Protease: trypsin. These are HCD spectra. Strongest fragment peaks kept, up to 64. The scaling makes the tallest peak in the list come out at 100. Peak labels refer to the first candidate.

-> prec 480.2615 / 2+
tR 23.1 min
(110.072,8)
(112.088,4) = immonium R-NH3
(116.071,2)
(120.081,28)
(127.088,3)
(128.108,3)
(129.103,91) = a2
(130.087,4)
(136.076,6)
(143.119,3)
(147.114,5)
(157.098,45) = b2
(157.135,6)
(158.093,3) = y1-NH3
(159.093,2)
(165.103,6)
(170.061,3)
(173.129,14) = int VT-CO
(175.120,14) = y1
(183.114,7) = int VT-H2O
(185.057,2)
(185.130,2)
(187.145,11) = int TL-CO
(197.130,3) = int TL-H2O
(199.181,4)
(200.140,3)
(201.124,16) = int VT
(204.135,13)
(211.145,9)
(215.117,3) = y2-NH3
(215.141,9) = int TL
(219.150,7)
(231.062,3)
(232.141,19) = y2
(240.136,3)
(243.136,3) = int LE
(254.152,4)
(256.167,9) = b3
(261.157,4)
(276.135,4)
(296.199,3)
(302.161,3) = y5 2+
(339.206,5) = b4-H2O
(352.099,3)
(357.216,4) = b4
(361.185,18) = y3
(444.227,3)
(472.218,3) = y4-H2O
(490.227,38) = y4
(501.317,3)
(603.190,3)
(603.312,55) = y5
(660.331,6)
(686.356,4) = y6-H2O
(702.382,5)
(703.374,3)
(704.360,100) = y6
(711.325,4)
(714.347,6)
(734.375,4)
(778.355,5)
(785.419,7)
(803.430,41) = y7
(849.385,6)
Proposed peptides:
1) GVVTLEEGR | high, 99%
Modifications: none
Bonds covered: 7 of 8
Observed mass: 958.508 Da
Residues the ladder does not order: G1-V2